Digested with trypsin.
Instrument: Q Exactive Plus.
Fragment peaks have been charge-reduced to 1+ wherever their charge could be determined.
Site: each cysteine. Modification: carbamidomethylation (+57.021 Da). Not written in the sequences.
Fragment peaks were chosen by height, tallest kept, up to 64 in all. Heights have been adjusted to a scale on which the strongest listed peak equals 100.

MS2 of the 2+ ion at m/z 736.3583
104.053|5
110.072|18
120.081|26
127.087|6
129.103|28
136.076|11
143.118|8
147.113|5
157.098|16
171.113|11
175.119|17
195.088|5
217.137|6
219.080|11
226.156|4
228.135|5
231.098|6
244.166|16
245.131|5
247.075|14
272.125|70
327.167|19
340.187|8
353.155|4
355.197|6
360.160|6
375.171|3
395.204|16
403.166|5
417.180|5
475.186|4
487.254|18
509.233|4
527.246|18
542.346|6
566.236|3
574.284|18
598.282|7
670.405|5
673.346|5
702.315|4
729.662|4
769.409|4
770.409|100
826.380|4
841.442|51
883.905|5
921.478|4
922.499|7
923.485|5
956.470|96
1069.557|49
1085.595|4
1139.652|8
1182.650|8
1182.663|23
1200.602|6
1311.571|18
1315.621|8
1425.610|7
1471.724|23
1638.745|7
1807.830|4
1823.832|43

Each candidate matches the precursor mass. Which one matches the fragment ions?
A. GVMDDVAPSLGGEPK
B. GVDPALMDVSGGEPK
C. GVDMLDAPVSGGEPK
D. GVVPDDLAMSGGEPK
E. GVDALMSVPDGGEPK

C, sequence GVDMLDAPVSGGEPK.

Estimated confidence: very high, 99%
Matched peaks: 147.113 = y1; 244.166 = y2; 487.254 = y5; 574.284 = y6; 770.409 = y8; 841.442 = y9; 956.470 = y10; 1069.557 = y11; 1200.602 = y12; 1315.621 = y13; 157.098 = b2; 272.125 = b3; 403.166 = b4; 702.315 = b7; 226.156 = y2-18; 355.197 = y3-18; 129.103 = a2; 375.171 = a4; 217.137 = internal ML-28; 219.080 = internal DM-28; 245.131 = internal ML; 247.075 = internal DM; 360.160 = internal DML; 475.186 = internal DMLD; 527.246 = internal PVSGGE; 104.053 = imm M